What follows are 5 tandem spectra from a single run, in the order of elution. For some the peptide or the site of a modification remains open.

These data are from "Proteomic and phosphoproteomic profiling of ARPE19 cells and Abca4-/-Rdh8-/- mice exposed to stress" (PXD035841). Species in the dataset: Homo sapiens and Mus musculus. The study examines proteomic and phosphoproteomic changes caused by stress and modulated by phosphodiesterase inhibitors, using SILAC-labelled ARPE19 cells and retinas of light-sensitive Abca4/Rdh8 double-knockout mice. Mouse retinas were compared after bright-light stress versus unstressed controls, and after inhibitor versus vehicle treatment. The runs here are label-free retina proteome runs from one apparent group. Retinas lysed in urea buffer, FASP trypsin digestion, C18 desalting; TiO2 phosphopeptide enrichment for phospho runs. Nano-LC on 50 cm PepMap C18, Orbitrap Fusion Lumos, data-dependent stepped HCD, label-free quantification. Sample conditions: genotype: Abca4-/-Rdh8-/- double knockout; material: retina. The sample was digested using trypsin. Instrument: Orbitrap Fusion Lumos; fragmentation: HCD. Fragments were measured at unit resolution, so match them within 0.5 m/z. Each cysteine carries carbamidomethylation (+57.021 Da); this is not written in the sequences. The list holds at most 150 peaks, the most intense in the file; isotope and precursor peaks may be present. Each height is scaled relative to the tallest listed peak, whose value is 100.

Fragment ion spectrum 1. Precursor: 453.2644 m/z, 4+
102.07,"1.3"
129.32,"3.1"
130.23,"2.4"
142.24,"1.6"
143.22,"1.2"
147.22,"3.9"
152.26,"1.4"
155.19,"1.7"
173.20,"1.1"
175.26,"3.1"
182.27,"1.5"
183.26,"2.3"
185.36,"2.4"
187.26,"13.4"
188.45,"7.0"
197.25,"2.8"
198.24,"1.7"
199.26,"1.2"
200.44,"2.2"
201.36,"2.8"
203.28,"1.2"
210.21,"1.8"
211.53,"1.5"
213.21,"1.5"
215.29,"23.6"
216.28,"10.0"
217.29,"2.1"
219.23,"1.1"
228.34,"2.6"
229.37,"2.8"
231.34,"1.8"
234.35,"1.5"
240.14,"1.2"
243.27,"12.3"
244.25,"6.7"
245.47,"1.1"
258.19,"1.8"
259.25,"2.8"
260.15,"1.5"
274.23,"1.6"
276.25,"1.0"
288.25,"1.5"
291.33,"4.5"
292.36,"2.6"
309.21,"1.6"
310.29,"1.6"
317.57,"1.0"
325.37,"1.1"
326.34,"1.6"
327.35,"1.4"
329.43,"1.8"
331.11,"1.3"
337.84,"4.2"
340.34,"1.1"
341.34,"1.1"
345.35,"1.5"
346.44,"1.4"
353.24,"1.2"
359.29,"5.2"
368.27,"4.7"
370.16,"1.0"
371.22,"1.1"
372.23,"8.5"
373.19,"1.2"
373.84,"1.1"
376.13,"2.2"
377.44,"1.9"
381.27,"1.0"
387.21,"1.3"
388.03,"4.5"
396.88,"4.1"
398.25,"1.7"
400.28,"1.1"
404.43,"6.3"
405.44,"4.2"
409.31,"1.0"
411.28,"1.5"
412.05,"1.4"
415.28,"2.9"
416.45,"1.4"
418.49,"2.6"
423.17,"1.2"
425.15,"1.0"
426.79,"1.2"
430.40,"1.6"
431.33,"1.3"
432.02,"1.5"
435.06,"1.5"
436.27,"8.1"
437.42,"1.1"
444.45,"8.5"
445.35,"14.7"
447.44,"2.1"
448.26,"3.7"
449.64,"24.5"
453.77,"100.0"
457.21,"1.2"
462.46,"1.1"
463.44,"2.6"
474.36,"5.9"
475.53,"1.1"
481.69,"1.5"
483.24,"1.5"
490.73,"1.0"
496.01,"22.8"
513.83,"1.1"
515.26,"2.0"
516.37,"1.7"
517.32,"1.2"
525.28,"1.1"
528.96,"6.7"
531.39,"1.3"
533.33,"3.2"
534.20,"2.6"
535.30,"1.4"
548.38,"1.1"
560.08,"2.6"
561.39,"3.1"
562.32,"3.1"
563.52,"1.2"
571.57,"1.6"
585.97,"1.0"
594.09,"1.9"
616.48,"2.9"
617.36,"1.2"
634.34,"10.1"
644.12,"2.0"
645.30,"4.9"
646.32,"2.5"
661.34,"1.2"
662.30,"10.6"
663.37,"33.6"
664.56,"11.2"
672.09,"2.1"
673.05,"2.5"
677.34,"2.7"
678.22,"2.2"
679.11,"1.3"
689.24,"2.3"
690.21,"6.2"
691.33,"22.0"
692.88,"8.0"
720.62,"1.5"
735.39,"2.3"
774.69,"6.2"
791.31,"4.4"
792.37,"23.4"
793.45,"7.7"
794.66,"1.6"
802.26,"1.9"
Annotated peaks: y1 +K at 147.22; y10^2 at 528.96; y12^2 +HM at 663.37; b4 at 372.23; b5^2 +L at 243.27; b11^2 at 562.32; b13^2 +AE at 662.30; b4 M+1 at 373.19
Possible sequences:
* KDGALHMIGSLAEILLK via the M+1 peak (prob. 60%)

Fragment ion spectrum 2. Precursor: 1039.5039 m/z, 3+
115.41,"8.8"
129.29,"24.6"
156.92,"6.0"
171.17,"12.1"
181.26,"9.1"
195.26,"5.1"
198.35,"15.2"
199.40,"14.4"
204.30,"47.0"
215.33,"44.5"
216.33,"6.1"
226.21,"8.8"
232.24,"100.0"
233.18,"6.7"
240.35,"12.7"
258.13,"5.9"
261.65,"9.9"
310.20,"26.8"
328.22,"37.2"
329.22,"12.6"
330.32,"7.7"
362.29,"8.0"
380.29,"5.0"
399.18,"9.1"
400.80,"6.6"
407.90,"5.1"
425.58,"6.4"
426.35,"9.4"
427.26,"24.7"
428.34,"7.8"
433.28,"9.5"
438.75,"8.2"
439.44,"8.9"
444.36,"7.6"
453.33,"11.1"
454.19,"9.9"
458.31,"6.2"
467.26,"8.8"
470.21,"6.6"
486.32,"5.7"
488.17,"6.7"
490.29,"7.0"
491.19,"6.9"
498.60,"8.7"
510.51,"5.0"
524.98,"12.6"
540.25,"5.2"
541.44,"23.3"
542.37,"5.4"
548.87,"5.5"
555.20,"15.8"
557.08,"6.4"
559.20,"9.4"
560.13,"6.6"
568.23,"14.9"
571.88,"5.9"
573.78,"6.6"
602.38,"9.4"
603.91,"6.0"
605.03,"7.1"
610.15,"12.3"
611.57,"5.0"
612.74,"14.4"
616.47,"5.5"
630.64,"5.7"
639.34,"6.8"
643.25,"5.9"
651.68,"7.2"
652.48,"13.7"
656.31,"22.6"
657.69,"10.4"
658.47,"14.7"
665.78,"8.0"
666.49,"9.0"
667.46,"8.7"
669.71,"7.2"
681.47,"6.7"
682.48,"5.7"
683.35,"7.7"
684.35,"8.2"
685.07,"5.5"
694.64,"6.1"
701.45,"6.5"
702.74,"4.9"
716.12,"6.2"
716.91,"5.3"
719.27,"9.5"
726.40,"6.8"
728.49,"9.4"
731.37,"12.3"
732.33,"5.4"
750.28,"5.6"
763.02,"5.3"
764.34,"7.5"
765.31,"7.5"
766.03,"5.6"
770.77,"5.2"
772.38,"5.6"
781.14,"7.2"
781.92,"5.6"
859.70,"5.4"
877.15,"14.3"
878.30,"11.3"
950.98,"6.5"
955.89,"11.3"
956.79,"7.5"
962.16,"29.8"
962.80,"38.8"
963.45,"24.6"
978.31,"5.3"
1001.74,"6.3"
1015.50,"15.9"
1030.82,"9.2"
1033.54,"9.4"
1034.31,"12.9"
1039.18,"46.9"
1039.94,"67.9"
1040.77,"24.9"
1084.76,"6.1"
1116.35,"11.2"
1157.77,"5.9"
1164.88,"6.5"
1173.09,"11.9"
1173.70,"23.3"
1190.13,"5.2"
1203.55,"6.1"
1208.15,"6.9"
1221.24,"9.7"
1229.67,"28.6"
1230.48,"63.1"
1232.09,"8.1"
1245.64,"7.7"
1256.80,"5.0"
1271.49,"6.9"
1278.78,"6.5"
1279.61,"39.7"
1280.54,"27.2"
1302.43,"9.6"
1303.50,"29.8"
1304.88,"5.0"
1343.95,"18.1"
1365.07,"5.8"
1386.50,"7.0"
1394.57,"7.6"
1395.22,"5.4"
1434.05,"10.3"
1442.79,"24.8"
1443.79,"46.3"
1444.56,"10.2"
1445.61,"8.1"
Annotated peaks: y3 +TNK at 362.29; y6 +ASY at 683.35; y8^2 +PP at 439.44; y12 at 1303.50; y12^2 at 652.48; y14^2 +EK at 781.14; y21^2 at 1173.09; y22^2 +N at 1230.48; y23^2 +V at 1279.61; y26^3 +PTE at 962.80; b2 +AC at 232.24; b5 +PTE at 559.20; b6 +V at 658.47; b7 +N at 772.38; b17^2 at 955.89; a2 at 204.30; parent-H2O^3 at 1033.54
Possible sequences:
* ACPTEVNDNLNQTVEKPN(deam)ITPPASYTNK (prob. 55%)
* ACPTEVNDNLN(deam)QTVEKPNITPPASYTNK (prob. 10%)
* ACPTEVNDN(deam)LNQTVEKPNITPPASYTNK (prob. 5%)
The site of the modification is ambiguous.

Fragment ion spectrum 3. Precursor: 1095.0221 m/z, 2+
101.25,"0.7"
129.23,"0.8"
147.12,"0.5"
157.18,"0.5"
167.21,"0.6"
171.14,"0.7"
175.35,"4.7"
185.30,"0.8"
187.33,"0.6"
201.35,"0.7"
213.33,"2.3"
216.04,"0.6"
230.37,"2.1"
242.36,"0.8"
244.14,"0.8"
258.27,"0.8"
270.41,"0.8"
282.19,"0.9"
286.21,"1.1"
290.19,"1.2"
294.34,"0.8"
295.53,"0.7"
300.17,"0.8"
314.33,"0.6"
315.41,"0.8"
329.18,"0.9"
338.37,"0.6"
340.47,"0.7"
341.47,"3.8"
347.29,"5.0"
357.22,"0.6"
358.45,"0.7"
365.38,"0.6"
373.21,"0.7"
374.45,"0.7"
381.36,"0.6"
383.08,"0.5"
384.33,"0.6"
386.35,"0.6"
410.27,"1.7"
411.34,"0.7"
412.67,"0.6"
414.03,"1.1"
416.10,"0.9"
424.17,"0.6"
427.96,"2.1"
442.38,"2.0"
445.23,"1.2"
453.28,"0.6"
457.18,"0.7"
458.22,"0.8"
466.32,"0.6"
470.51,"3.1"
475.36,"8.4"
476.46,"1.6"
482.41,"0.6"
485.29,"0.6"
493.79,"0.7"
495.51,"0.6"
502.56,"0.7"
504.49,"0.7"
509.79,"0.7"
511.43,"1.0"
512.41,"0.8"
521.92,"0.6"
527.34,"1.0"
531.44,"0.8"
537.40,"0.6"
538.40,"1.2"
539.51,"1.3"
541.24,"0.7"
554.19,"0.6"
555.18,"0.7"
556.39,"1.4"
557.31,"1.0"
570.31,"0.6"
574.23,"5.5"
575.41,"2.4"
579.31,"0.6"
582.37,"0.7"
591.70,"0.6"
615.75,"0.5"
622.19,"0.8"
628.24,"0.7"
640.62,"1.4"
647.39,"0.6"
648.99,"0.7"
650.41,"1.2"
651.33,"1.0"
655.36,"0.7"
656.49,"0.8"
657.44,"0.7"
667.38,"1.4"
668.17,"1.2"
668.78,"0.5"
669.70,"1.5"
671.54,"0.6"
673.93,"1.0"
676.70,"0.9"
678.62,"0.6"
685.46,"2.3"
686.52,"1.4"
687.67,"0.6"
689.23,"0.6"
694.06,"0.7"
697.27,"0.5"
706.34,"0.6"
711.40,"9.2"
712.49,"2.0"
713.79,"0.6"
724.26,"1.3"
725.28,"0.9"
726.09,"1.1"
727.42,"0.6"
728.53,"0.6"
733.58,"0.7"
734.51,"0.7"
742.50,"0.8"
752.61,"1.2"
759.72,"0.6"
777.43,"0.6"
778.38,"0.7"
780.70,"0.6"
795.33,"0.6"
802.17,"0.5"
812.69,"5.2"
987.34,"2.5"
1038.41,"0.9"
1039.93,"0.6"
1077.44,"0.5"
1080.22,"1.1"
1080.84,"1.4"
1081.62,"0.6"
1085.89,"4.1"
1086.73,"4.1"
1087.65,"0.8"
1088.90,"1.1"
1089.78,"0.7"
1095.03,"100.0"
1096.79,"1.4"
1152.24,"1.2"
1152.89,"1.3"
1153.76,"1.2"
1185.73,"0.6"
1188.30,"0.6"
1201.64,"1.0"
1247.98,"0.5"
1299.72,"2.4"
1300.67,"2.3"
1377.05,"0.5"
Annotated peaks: y1 +R at 175.35; y2 +D at 290.19; y3 +G at 347.29; y4 +Q at 475.36; y5 +V at 574.23; y6 +H at 711.40; y7 +T at 812.69; y10 +NLL at 1152.89; y11 +F at 1299.72; y13^2 +GF at 752.61; y17^2 at 987.34; b2 +AG at 129.23; b6 at 556.39; b7 +E at 685.46; b8 +G at 742.50; y1-H2O at 157.18; y3-H2O at 329.18; y4-NH3 at 458.22; b5-H2O at 410.27; b6-H2O at 538.40; b7-H2O at 667.38; a2 at 101.25; parent-H2O^2 at 1085.89; b5-H2O M+1 at 411.34; y4 M+1 at 476.46; y5 M+1 at 575.41; y6 M+1 at 712.49; y10 M+1 at 1153.76; y11 M+1 at 1300.67
Possible sequences:
* AGSPDQEGFFNLLTHVQGDR via the M+1 peak (prob. 45%)
* AGSPDQEGFFN(deam)LLTHVQGDR (prob. 40%)
Deamidation and a 13C precursor both add about 1 Da.

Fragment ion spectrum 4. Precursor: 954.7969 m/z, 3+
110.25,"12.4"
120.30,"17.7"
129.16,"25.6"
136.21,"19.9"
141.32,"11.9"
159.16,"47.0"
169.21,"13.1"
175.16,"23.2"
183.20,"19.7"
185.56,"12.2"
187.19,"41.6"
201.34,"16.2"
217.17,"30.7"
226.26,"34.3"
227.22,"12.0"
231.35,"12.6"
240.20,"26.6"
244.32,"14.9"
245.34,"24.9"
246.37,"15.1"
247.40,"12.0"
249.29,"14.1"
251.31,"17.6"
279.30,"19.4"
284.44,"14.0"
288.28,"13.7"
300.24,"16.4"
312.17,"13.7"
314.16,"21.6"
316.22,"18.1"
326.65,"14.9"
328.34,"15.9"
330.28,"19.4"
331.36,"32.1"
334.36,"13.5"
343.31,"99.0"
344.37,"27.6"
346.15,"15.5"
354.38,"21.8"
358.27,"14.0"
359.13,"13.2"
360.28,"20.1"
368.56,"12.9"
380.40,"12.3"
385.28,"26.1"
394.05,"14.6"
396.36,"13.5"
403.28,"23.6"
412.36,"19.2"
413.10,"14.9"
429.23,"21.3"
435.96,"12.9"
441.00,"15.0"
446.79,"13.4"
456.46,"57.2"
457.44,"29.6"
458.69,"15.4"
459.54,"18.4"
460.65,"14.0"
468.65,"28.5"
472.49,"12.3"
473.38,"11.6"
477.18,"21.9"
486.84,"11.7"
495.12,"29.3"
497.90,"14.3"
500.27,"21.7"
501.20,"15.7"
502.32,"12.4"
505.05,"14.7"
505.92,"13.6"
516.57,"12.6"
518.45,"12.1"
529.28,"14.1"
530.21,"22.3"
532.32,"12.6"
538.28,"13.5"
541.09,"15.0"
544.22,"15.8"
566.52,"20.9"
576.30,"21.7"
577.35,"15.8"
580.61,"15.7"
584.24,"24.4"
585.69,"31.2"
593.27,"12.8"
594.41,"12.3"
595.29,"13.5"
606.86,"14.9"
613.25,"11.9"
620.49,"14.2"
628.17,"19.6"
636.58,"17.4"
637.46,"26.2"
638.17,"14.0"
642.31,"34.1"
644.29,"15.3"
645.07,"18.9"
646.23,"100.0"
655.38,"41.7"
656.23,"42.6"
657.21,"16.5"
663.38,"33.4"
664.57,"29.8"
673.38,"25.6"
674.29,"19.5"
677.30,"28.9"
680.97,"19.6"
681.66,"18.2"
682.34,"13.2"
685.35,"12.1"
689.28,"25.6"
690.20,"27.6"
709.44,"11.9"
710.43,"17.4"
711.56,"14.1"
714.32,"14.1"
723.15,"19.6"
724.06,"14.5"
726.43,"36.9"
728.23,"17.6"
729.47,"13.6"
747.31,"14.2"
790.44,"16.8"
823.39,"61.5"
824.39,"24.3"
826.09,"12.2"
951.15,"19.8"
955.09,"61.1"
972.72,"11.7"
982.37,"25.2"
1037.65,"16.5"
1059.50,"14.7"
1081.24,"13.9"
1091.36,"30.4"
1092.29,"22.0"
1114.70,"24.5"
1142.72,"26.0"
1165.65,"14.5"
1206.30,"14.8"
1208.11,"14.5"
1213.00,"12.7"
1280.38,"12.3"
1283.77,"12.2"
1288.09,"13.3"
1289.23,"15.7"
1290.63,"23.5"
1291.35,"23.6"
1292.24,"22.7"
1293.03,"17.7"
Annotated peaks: y1 +R at 175.16; y3 +PA at 343.31; y4 +I at 456.46; y6 +AQ at 655.38; y7 +A at 726.43; y8 +P at 823.39; y12 at 1290.63; y12^2 at 646.23; y20^2 at 1091.36; b2 +SV at 187.19; b3 +T at 288.28; b4 +D at 403.28; b6-H2O at 663.38; a2 at 159.16; F immonium at 120.30; Y immonium at 136.21; y8 M+1 at 824.39
Possible sequences:
* SVTDYDFAPFLNN(deam)SPQQNPAAQIPAR (prob. 20%)
* SVTDYDFAPFLN(deam)NSPQQNPAAQIPAR (prob. 20%)
* SVTDYDFAPFLNNSPQQN(deam)PAAQLPAR (prob. 20%)
* SVTDYDFAPFLNNSPQQN(deam)PAAQIPAR (prob. 10%)

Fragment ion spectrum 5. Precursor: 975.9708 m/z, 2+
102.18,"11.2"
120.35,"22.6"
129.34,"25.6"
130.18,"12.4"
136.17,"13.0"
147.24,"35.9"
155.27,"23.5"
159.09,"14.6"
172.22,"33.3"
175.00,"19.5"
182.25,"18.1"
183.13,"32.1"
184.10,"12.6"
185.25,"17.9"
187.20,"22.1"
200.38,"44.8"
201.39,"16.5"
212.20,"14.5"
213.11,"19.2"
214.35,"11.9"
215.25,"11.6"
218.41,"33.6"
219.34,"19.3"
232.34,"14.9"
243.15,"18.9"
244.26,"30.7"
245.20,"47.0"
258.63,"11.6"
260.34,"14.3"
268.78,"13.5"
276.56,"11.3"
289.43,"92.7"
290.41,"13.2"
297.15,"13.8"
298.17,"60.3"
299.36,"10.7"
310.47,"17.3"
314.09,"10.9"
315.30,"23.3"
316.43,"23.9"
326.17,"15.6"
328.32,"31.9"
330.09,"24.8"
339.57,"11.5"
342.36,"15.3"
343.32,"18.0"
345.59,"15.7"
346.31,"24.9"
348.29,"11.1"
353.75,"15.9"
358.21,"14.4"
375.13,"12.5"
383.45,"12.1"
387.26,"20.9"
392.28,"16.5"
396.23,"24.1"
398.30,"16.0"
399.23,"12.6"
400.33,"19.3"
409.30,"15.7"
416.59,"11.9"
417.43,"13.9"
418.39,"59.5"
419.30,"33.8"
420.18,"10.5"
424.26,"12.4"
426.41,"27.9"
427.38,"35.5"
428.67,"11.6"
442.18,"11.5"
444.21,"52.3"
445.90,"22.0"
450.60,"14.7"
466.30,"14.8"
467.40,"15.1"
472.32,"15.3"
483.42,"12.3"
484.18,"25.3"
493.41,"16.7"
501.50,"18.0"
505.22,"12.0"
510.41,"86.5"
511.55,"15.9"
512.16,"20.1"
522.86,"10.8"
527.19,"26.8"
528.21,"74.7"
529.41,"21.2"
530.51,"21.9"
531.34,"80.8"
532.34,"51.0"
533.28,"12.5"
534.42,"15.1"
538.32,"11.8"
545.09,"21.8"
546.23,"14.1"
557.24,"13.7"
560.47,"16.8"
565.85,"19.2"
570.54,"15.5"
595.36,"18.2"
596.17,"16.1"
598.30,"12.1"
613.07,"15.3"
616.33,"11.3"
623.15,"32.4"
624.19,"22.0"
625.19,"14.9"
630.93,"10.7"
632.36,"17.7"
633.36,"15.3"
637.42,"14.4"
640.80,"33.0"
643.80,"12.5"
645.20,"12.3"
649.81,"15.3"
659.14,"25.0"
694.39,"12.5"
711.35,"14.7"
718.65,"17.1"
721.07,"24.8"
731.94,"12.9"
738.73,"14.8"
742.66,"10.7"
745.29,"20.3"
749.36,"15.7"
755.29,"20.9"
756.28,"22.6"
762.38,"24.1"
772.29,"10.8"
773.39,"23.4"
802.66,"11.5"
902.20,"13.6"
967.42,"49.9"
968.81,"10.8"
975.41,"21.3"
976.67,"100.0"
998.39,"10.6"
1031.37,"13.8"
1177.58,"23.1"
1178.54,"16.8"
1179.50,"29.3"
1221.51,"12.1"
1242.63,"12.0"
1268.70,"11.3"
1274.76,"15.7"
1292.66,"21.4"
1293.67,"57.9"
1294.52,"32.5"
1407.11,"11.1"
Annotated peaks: y1 +K at 147.24; y2 +A at 218.41; y3 +A at 289.43; y4 +E at 418.39; y5 +L at 531.34; y10 at 1177.58; y11 +D at 1292.66; b3 +QAD at 315.30; b4 +E at 444.21; b7 +TLD at 773.39; b2-H2O at 182.25; b2-NH3 at 183.13; b3-NH3 at 298.17; b4-H2O at 426.41; b4-NH3 at 427.38; a2 at 172.22; b2 or y2-H2O at 200.38; parent-NH3^2 at 967.42; F immonium at 120.35
Possible sequences:
* QADETLDFEEQILEAAK via the M+1 peak (prob. 90%)